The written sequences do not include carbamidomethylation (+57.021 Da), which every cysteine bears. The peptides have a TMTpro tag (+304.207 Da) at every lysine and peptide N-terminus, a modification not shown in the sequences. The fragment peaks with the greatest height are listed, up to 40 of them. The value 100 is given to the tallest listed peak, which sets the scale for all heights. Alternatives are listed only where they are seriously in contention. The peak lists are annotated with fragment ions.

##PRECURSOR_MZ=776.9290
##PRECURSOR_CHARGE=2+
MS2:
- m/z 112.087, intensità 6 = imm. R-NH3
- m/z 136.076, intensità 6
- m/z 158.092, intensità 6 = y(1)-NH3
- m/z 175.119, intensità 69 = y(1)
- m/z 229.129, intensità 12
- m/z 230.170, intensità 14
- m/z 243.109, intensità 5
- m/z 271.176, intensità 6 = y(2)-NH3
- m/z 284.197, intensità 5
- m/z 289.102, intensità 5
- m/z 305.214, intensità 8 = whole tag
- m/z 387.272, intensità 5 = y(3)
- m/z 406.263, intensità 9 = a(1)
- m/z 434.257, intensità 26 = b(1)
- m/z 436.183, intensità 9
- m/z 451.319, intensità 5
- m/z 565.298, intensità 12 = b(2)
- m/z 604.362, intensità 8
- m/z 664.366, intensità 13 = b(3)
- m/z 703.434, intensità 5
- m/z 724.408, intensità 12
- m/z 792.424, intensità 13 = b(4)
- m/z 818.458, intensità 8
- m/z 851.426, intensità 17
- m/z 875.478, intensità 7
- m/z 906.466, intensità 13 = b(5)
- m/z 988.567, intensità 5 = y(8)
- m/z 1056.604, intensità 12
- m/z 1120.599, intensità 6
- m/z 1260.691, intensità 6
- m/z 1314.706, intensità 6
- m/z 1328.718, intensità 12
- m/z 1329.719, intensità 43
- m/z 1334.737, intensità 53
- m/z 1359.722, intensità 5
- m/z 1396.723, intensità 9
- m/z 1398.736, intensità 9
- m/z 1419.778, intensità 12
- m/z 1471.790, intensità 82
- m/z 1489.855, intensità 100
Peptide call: EMVQNLM(ox)VLR (0.99)
Theoretical neutral mass: 1551.8438 Da
Explained intensity: 29%
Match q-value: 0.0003
From protein: Glucose-6-phosphate 1-dehydrogenase (G6PD, P11413)
Observed mass: 1551.843 Da
Order taken from the database: L6-M7, V8-L9

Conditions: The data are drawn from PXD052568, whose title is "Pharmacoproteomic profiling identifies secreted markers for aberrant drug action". Sampled organism(s): Homo sapiens. Recorded for this sample: strain: HepaRG. Cleaved with trypsin.